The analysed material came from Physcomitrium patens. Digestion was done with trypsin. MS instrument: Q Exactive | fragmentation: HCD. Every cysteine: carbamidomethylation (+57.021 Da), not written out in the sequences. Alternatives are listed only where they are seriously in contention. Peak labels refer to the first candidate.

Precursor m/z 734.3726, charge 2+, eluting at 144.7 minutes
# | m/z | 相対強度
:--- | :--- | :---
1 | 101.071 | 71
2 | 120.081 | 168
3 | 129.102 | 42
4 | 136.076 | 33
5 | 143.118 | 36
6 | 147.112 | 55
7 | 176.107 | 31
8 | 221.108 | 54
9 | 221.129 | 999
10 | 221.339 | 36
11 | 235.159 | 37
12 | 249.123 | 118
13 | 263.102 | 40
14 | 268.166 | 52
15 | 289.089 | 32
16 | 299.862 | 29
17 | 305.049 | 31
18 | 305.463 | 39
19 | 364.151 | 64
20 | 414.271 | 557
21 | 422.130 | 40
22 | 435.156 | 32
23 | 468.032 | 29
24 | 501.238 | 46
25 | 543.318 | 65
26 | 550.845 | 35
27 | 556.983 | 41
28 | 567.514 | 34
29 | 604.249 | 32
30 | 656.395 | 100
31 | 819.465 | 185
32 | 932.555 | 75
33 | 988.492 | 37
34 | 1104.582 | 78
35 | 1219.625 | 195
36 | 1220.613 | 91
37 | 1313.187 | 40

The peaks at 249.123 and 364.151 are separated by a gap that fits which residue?
That is a gap of 115.028, so it matches aspartate (D) (residue mass 115.027).

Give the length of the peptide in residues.
Residues: 13.

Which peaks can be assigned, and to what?
y1 = 147.112, y4 = 414.271, y5 = 543.318, y6 = 656.395, y7 = 819.465, y8 = 932.555, y10 = 1104.582, y11 = 1219.625, b2 = 249.123, b3 = 364.151, y1-H2O = 129.102, a2 = 221.129, int. FD = 263.102, int. PGI = 268.166, Imm-F = 120.081, Imm-Y = 136.076

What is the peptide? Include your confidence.
TFDGDLYLEPGIK (confident, 99%)

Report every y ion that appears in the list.
y1, y4, y5, y6, y7, y8, y10 and y11.

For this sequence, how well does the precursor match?
Theoretical m/z 734.3719; mass error +0.9 ppm.

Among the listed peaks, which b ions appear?
b2 and b3.

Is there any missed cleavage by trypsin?
It has none.